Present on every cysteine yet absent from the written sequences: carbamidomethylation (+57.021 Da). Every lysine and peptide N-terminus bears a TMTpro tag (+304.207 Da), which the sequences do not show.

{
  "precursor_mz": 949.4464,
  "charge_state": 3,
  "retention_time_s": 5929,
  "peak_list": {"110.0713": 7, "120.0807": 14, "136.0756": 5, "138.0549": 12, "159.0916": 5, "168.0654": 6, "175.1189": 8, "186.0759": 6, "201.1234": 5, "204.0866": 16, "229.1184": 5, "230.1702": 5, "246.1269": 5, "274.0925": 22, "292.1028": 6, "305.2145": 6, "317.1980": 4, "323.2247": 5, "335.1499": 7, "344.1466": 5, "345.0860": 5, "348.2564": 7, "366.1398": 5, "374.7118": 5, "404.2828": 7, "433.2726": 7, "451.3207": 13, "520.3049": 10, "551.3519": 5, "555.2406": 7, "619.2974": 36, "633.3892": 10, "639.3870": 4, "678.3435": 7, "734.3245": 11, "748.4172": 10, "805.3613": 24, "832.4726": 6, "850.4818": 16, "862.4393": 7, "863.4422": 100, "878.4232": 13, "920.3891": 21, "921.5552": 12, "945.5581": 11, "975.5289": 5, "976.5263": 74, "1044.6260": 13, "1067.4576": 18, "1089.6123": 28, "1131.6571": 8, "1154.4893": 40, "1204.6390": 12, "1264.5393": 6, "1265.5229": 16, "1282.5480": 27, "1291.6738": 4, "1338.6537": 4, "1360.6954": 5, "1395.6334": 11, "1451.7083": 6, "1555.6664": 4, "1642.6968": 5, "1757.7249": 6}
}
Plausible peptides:
1) GASLDDLIDSCIQSFDADGNLCR (prob. 0.99)
Modifications: only the fixed ones | Molecular formula: C111[13C]7H189N31[15N]2O44S2 | Precursor error: -0.3 ppm | Share of listed intensity explained: 67% | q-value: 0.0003 | Taxon: Rattus norvegicus | Residues the ladder does not order: G1-A2, G19-L21
Fragment matches: 120.0807 = Imm-F, 175.1189 = y_1, 201.1234 = int SL, 229.1184 = int LD, 305.2145 = tag ion, 335.1499 = y_2, 344.1466 = int LDD, 433.2726 = b_2, 520.3049 = b_3, 619.2974 = y_5, 633.3892 = b_4, 734.3245 = y_6, 748.4172 = b_5, 805.3613 = y_7, 863.4422 = b_6, 920.3891 = y_8, 976.5263 = b_7, 1067.4576 = y_9, 1089.6123 = b_8, 1154.4893 = y_10, 1204.6390 = b_9, 1264.5393 = y_11-H2O, 1265.5229 = y_11-NH3, 1282.5480 = y_11, 1291.6738 = b_10, 1395.6334 = y_12, 1451.7083 = b_11, 1555.6664 = y_13, 1642.6968 = y_14, 1757.7249 = y_15

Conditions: The sample was prepared from Rattus norvegicus. Sample conditions: material: hippocampus; time: young adult (8 weeks old at start); tmt mix: ethanol gavage and water gavage rats; fraction: 18. The protease here was trypsin. Instrument | Q Exactive HF.